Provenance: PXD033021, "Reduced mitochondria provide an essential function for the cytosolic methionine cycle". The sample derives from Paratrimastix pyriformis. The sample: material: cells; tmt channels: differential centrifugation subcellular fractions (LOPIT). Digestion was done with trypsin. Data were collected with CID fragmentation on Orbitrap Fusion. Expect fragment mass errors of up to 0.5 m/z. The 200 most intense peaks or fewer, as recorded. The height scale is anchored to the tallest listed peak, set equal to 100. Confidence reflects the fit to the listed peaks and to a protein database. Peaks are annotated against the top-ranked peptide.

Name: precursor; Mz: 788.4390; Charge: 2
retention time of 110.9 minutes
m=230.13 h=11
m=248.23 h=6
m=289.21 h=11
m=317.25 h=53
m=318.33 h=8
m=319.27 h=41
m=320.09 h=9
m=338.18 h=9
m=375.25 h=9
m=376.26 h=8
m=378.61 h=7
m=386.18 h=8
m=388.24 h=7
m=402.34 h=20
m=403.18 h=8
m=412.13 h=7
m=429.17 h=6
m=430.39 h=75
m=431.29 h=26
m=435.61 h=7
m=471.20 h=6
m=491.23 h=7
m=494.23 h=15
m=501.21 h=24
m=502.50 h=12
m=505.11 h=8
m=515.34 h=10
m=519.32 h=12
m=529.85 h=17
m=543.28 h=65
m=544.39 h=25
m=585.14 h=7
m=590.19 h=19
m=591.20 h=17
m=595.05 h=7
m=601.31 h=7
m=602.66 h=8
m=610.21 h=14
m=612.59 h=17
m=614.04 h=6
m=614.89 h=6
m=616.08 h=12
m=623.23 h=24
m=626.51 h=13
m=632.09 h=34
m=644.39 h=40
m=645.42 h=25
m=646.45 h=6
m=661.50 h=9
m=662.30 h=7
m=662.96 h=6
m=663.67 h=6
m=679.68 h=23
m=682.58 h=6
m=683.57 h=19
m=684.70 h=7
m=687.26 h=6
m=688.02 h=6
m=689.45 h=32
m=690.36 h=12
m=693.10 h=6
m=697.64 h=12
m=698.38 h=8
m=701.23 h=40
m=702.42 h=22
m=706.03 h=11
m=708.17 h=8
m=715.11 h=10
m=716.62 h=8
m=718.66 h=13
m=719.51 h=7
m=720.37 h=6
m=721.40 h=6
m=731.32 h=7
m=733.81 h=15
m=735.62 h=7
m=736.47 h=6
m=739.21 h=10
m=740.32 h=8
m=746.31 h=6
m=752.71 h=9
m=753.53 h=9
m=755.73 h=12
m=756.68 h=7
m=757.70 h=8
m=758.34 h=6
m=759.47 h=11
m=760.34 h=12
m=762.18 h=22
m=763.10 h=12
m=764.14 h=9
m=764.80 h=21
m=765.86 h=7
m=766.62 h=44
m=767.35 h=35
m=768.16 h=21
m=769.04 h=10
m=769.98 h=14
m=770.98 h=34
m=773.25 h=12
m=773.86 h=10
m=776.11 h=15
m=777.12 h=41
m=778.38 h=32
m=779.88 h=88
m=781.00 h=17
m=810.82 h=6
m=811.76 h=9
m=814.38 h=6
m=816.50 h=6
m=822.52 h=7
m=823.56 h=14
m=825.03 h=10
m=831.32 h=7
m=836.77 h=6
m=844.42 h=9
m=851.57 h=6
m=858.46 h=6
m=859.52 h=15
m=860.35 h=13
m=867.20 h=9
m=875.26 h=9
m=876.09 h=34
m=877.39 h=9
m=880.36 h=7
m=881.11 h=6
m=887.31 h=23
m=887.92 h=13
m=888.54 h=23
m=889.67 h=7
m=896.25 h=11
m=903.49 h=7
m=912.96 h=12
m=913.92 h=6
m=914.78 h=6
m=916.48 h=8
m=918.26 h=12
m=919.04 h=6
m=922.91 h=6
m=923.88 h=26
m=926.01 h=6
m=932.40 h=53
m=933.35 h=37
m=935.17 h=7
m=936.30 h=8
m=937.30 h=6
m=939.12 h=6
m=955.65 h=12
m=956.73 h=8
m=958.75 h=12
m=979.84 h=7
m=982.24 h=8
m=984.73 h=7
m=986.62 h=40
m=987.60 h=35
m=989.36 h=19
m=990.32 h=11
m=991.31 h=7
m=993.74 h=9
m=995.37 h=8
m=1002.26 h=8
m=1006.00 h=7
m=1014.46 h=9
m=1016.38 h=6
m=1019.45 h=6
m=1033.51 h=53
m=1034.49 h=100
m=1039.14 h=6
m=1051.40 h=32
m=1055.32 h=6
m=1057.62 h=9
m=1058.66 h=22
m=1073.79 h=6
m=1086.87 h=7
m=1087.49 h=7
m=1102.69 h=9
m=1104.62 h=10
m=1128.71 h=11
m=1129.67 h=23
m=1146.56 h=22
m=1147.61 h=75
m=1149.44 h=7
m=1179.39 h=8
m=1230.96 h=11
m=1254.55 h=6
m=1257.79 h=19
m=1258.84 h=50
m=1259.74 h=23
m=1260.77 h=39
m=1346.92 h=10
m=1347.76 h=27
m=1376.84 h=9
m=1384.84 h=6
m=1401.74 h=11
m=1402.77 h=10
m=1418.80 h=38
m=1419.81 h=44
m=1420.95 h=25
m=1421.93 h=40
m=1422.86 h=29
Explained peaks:
y3 319.27
y5 519.32
y6 590.19
y7 689.45
y8 875.26
y9 932.40
y10 1033.51
y11 1146.56
b1 317.25
b2 430.39
b3 543.28
b4 644.39
b5 701.23
b7 986.62
b8 1057.62
b9 1128.71
b10 1257.79
b12 1401.74
y5-H2O 501.21
y8-NH3 858.46
b4-H2O 626.51
b5-H2O 683.57
a1 289.21
a2 402.34
a3 515.34
p-H2O 2+ 779.88
b2 isotope 431.29
b3 isotope 544.39
b5-H2O isotope 684.70
y7 isotope 690.36
b5 isotope 702.42
y9 isotope 933.35
b12 isotope 1402.77
Top hit: (+229.16)-SLITGWVAAEGSR (0.99)
Bond coverage: 11 of 12 | From protein: Uncharacterized protein (PAPYR_5842, A0ABQ8UM70) | Organism: Paratrimastix pyriformis | Measured neutral mass: 1574.863 Da | Stretches of unproven order: G11-S12